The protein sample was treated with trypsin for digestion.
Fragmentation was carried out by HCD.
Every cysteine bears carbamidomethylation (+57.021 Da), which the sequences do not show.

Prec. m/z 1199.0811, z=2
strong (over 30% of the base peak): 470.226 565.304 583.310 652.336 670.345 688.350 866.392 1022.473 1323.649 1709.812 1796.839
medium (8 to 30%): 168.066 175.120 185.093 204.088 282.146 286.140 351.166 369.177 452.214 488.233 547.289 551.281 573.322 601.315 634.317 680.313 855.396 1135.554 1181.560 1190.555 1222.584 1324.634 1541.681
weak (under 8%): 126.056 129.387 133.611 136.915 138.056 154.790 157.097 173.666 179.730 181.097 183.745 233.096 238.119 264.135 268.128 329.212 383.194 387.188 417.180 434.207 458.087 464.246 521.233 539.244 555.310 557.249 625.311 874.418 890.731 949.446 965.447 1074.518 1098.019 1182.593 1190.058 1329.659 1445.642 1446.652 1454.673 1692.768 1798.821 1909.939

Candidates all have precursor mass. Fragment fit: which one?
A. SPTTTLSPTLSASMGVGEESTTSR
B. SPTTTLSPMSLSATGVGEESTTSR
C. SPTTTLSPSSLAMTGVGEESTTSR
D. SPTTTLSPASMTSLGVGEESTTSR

D
Ion types: b and y; matched: 17 for A, 17 for B, 17 for C and 23 for D.

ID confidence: high, 99%
Annotation: 157.097 (a2), 175.120 (y1), 185.093 (b2), 233.096 (internal-MT), 268.128 (b3-H2O), 286.140 (b3), 369.177 (b4-H2O), 387.188 (b4), 464.246 (y4), 470.226 (b5-H2O), 488.233 (b5), 551.281 (y5), 573.322 (a6), 583.310 (b6-H2O), 601.315 (b6), 670.345 (b7-H2O), 680.313 (y6), 688.350 (b7), 855.396 (y17++), 866.392 (y8), 965.447 (y9), 1022.473 (y10), 1074.518 (b11), 1098.019 (y22-H2O++), 1135.554 (y11), 1190.058 (parent-H2O++), 1190.555 (parent-NH3++), 1222.584 (y12), 1323.649 (y13), 1454.673 (y14), 1541.681 (y15), 1692.768 (y17-NH3), 1709.812 (y17), 1796.839 (y18), 1909.939 (y19)